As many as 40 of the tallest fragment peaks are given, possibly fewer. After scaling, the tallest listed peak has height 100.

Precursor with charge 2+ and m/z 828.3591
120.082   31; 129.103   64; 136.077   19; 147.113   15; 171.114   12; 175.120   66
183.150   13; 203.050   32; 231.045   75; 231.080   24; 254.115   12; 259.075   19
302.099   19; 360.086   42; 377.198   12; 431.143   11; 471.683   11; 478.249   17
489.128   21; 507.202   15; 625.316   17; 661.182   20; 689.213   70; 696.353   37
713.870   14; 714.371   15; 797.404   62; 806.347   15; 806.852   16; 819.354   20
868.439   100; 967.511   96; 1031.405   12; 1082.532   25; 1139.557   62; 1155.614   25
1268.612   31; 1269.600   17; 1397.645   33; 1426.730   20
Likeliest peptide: M(ox)E(-h2o)EEGDVATAFTMAR (0.90)
Modified residues: oxidation on M1 and dehydration on E2 | Theoretical neutral mass: 1654.6967 Da | Cleavages seen: 12 of 14 | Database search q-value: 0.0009 | Residues whose order the peaks leave open: M1-E2, M13-A14
Annotation:
imm. F 120.082
VA internal 171.114
y1 175.120
a2 231.080
b2 259.075
EGD internal 302.099
y3 377.198
EEGD internal 431.143
y4 478.249
y5 625.316
b6 689.213
y6 696.353
y7 797.404
precursor-H2O^2+ 819.354
y8 868.439
y9 967.511
b10 1031.405
y10 1082.532
y11 1139.557
y12 1268.612
y13 1397.645

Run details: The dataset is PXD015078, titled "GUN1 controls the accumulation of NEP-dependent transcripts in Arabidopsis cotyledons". The origin of the sample is Arabidopsis thaliana. Sample details: strain: Col-0; genotype: wild type; material: seedlings (cotyledons); treatment: lincomycin; time: 6 days after sowing; extract: soluble protein fraction. The enzyme used for digestion was trypsin. What were the spectra measured on? Q Exactive.